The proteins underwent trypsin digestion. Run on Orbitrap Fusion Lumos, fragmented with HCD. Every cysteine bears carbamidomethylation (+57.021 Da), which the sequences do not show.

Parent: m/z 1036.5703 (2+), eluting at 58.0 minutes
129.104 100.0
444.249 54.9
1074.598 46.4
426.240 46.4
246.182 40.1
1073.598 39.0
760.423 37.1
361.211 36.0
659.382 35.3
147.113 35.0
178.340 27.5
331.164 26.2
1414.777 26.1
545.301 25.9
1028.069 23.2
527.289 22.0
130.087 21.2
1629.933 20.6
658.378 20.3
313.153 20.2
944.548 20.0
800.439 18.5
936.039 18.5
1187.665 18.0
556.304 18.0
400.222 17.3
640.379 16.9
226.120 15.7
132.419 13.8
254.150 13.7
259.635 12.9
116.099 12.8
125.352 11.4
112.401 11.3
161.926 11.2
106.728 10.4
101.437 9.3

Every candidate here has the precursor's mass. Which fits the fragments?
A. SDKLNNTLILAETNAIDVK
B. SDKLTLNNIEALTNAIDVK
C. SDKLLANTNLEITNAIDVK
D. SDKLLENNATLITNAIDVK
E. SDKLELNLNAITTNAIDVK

SDKLTLNNIEALTNAIDVK (B). b and y ion matches: 8 for A, 12 for B, 7 for C, 7 for D and 7 for E.

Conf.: 0.99
Ion assignments: y1-H2O = 129.104 | b4 = 444.249 | y10 iso1 = 1074.598 | b4-H2O = 426.240 | y2 = 246.182 | y10 = 1073.598 | y7 = 760.423 | y3 = 361.211 | y6 = 659.382 | y1 = 147.113 | b3 = 331.164 | y13 = 1414.777 | b5 = 545.301 | prec-NH3++ = 1028.069 | b5-H2O = 527.289 | y1-NH3 = 130.087 | b6 = 658.378 | b3-H2O = 313.153 | y9 = 944.548 | internal ALTN = 400.222 | b6-H2O = 640.379